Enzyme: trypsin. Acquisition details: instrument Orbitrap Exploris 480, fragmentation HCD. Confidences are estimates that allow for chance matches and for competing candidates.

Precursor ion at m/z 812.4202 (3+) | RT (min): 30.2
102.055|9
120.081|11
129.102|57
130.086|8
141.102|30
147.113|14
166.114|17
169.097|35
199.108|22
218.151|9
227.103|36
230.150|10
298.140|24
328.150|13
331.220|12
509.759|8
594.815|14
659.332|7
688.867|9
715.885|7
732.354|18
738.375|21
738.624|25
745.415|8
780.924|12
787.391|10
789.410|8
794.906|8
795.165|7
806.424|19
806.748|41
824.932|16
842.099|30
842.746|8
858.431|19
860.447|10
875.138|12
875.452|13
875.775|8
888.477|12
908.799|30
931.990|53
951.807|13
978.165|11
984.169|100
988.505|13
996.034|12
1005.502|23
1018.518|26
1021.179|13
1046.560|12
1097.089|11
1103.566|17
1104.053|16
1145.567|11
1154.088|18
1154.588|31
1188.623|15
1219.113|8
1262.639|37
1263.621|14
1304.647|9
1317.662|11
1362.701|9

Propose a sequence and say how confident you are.
KTTENNVAFLEGLGTKAEENAAK [secure, 99%]

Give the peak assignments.
y1 147.113, y2 218.151, y7 732.354, y8 860.447, y10 1018.518, y10²⁺ 509.759, y12 1188.623, y12²⁺ 594.815, y13 1317.662, y13²⁺ 659.332, y14²⁺ 715.885, y15²⁺ 789.410, y16²⁺ 824.932, y19²⁺ 988.505, y21²⁺ 1103.566, y22²⁺ 1154.088, b2 230.150, b7 787.391, b8 858.431, b9 1005.502, b12 1304.647, y1-H2O 129.102, y1-NH3 130.086, y22-NH3²⁺ 1145.567, p-H2O³⁺ 806.424, p-NH3³⁺ 806.748, imm E 102.055, imm F 120.081, y22²⁺ iso1 1154.588